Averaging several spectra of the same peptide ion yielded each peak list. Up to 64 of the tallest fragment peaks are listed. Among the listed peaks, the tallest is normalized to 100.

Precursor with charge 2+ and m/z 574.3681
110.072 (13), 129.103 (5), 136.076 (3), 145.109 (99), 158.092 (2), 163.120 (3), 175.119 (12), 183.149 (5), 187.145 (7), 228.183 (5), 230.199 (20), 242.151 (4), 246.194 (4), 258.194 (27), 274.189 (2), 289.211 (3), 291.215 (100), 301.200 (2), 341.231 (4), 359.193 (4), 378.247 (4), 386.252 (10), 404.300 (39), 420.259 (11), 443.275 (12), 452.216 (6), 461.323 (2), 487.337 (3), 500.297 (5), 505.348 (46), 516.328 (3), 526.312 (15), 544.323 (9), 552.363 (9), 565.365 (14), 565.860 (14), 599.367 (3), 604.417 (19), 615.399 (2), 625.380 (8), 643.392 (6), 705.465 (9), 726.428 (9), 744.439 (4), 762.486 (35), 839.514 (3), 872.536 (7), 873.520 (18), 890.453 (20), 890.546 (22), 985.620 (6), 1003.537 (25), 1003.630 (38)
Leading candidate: [+144.1021]-LQGTVTLK[+144.1021] (0.99)
Modifications: an iTRAQ 4-plex tag on the N-terminus and an iTRAQ 4-plex tag on K8; Elemental formula: C46[13C]6H94N12[15N]2O14; Explained intensity: 73%; Residues the ladder does not order: none
Ions assigned: 291.215 = y1, 145.109 = tag ion, 505.348 = y3, 404.300 = y2, 762.486 = y6, 258.194 = b1, 890.546 = y7, 230.199 = a1, 604.417 = y4, 873.520 = y7-NH3, 526.312 = b4-H2O, 565.860 = precursor-NH3²⁺, 565.365 = precursor-H2O²⁺, 443.275 = b3, 386.252 = b2, 544.323 = b4, 726.428 = b6-H2O, 705.465 = y5, 625.380 = b5-H2O, 872.536 = y7-H2O, 643.392 = b5, 359.193 = internal-GTVT, 744.439 = b6, 516.328 = a4, 487.337 = y3-H2O, 839.514 = b7-H2O, 615.399 = a5, 274.189 = y1-NH3

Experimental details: Biological source: Plasmodium falciparum. Fragmentation was done with HCD.